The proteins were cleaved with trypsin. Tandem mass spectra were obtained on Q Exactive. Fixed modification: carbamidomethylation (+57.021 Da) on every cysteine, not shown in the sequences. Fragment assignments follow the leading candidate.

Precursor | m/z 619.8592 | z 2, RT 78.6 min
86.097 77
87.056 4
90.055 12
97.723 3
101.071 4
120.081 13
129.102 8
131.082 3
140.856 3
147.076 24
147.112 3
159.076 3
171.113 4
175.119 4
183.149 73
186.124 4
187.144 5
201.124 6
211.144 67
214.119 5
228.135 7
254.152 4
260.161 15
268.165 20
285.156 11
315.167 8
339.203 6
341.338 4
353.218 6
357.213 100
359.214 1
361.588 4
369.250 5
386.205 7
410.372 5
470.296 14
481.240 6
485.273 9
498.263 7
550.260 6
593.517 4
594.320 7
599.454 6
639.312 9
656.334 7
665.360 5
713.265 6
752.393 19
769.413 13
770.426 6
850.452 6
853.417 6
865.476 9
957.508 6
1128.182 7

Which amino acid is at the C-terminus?
It is alanine (A).

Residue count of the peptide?
It has 13 residues.

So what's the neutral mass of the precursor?
Using (m/z − 1.00728) × 2, the mass is 1237.704 Da.

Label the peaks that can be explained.
ion	m/z
imm. L/I	86.097
imm. N	87.056
y1	90.055
a2	131.082
y2	147.076
b2	159.076
internal LG	171.113
internal LP-CO	183.149
internal NV-CO	186.124
internal SL	201.124
internal LP	211.144
internal NV	214.119
internal LN	228.135
b3-H2O	254.152
y3	260.161
internal PLG	268.165
internal GNI	285.156
internal SLN	315.167
y4-H2O	339.203
y4	357.213
b4	386.205
y5	470.296
b5	485.273
b7-NH3	639.312
b7	656.334
b8-NH3	752.393
b8	769.413
b9-NH3	865.476

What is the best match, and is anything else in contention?
ASLNVGNILPLGA - near certain

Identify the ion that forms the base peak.
The peak at m/z 357.213 is y4: the last 4 residues (PLGA), charge 1+.

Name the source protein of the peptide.
Large ribosomal subunit protein uL2 (RPL2, A0A1D8PF08), residues 94 to 106.

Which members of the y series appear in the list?
y1, y2, y3, y4 and y5.